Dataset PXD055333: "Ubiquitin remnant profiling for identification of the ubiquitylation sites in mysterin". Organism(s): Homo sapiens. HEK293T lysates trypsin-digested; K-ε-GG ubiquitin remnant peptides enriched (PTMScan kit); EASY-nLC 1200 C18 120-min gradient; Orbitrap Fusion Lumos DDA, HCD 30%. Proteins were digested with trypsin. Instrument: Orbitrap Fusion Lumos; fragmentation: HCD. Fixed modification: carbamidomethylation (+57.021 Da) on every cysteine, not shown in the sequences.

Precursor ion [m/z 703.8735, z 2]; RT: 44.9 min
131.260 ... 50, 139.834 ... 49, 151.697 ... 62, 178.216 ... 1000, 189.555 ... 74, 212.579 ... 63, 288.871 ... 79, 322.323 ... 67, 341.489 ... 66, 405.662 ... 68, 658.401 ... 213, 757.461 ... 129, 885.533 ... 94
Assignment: GYTAEQVAAVK[GG]R
Certainty: fairly high, 90%
Alternatives: n/a
PTMs: a diglycine remnant of ubiquitin on K11; Formula: C60H99N19O20; Precursor error: +0.8 ppm; Explained intensity: 22%; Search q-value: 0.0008; Order taken from the database: G1-E5, A8-R12
Ions assigned: y5 (658.401), y6 (757.461), y7 (885.533)